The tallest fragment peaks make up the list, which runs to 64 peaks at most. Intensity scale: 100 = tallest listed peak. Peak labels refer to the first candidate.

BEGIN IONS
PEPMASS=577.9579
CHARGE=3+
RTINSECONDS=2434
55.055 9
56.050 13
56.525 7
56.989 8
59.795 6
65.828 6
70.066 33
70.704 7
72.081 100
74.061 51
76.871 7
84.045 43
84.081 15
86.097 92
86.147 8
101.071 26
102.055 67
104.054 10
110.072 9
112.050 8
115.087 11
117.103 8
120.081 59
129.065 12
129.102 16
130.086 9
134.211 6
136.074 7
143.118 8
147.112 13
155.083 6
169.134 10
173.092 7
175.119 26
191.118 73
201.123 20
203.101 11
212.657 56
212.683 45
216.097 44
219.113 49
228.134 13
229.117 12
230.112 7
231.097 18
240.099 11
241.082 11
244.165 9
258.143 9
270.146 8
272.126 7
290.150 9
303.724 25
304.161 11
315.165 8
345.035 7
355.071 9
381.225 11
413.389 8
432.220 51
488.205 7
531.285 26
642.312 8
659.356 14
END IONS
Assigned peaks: y1 (175.119) | y2 (304.161) | y3 (432.220) | y4 (531.285) | b2 (216.097) | b3 (315.165) | a1 (74.061) | Imm-V (72.081) | Imm-E-H2O (84.045) | Imm-L/I (86.097) | Imm-Q (101.071) | Imm-E (102.055)
Peptide candidates:
#1 TNVQTGLTEEQVQER (near certain, 99%)
Modifications: none; Elemental formula: C70H118N22O29; Calculated monoisotopic mass: 1730.8435 Da; Mass error: +4.8 ppm; Matched intensity: 41%; Bond coverage: 6 of 14; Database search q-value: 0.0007; Species: Fructobacillus tropaeoli; Order not shown by the fragments: T1-N2, Q4-Q11

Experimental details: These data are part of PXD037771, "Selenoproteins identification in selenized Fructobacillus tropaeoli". Species of origin: Fructobacillus tropaeoli. Conditions of this sample: strain: CRL 2034; material: cell-free extract; medium: MRSf; time: 24 h growth; extract: size-exclusion chromatography selenium peak fraction, trypsin digest. Proteins were subjected to digestion with trypsin. Recorded with HCD fragmentation (instrument: Q Exactive HF).